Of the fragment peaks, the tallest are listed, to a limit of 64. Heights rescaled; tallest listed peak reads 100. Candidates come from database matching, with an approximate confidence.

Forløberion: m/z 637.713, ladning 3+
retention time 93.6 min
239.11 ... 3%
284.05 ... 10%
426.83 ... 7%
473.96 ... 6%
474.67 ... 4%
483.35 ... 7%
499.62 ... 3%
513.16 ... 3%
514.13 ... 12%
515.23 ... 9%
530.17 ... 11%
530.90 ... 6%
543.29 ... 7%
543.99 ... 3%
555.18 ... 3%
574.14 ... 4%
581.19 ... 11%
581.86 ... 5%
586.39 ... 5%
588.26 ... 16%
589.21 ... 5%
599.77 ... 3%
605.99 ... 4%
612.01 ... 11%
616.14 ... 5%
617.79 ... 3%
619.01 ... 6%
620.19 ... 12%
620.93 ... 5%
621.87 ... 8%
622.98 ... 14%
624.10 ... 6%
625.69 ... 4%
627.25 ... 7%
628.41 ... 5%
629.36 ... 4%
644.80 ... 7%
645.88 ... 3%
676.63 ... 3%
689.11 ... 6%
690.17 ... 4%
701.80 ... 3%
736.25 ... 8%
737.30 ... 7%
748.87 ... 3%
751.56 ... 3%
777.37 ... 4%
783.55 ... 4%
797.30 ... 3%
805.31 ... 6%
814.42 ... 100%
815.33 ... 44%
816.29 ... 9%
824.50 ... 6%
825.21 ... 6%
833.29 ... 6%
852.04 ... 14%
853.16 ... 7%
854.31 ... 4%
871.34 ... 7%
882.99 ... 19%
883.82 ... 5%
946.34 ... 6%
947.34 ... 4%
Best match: GLLPELLPLLYDQTVVK (confidence 99%)
Theoretical neutral mass: 1910.1129 Da
Cleavages seen: 8 of 16
Precursor neutral mass: 1910.117 Da
Fragment annotation:
mz,ion
284.05,b3
530.17,b10^2
574.14,y5
588.26,y10^2
612.01,b11^2
622.98,b6
624.10,b6+i
644.80,y11^2
689.11,y6
736.25,b7
814.42,y14^2
852.04,y7
853.16,y7+i
882.99,b16^2
946.34,b9
947.34,b9+i

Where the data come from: Cleavage enzyme: trypsin. Acquired with CID fragmentation. MS2 resolution: low (0.5 m/z tolerance).